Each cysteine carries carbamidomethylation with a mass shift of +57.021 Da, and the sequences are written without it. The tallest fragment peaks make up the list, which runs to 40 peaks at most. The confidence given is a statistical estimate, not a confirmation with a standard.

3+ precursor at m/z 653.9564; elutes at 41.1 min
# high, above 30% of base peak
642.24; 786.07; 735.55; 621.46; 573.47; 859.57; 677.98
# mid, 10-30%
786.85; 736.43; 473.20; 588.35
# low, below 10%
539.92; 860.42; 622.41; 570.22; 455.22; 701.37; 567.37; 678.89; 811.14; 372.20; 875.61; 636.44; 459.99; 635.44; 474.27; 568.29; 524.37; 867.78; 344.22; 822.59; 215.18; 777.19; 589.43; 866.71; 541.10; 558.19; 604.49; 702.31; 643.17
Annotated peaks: 215.18 a2, 372.20 b3-H2O, 459.99 y7²⁺, 473.20 b4-H2O, 474.27 b4-H2O iso1, 539.92 y8²⁺, 573.47 y13³⁺, 588.35 b5-H2O, 589.43 b5-H2O iso1, 621.46 y9²⁺, 677.98 y10²⁺, 701.37 b6-H2O, 702.31 b6-H2O iso1, 735.55 y11²⁺, 786.07 y12²⁺, 859.57 y13²⁺
Sequences that fit:
1) ELFTDIYCGEQYEHR: high, 99%
Modified residues: only the fixed ones
Chemical formula: C86H122N22O29S
Error: +0.3 ppm
Protein: pyruvate dehydrogenase (acetyl-transferring) (Tb10.389.0890, Q388X3)
Residues: 354-368
Protein's organism: Trypanosoma brucei
Precursor neutral mass: 1958.847 Da
Residues whose order the peaks leave open: E1-L2, G9-R15

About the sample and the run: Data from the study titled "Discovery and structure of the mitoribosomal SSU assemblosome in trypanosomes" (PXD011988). The sample under study is from Trypanosoma brucei brucei TREU927. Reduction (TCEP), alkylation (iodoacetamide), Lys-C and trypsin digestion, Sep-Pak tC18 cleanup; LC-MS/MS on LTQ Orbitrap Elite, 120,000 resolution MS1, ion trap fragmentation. The sample: strain: TREU927; material: affinity-purified mitoribosomal small subunit assembly intermediate. Proteolytic enzyme: trypsin. Instrument of acquisition: LTQ Orbitrap Elite. Expect fragment mass errors of up to 0.5 m/z.